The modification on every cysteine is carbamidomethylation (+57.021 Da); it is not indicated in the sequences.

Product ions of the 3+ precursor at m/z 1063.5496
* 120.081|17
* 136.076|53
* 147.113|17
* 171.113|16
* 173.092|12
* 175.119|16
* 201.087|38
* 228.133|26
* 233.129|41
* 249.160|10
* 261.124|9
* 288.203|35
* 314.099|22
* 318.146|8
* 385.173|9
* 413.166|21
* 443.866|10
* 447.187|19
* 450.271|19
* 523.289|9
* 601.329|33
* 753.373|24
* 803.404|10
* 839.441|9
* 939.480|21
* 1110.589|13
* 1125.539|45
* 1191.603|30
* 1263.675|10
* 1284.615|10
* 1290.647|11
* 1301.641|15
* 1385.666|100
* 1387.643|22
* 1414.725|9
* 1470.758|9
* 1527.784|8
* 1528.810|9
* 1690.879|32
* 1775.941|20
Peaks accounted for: 147.113 = y(1) +K; 450.271 = y(4) +FGV; 753.373 = y(7) +SSE; 939.480 = y(9) +SV; 1125.539 = y(11) +GE; 1385.666 = y(13) +PY; 201.087 = b(2) +EA; 1301.641 = b(12); 1414.725 = b(13) +L; 1690.879 = b(15) +IY; 523.289 = b(5)-H2O; 1284.615 = b(12)-NH3; 173.092 = a(2); 228.133 = int(IN); 233.129 = int(PY-CO); 261.124 = int(PY); 318.146 = int(PYG); 447.187 = int(PYGE); 120.081 = imm. F; 136.076 = imm. Y
ID: EAINLAFSSRPDLIYIPYGESVSSEFGVK
Assignment confidence: 0.90
Competing matches: nothing close
Elemental formula: C146H222N34O46 | Explained intensity: 62% | Cleavages seen: 10 of 28 | Measured neutral mass: 3187.627 Da

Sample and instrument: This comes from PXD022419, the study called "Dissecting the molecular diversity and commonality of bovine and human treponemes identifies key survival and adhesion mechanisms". Digest: trypsin. Measured on Q Exactive.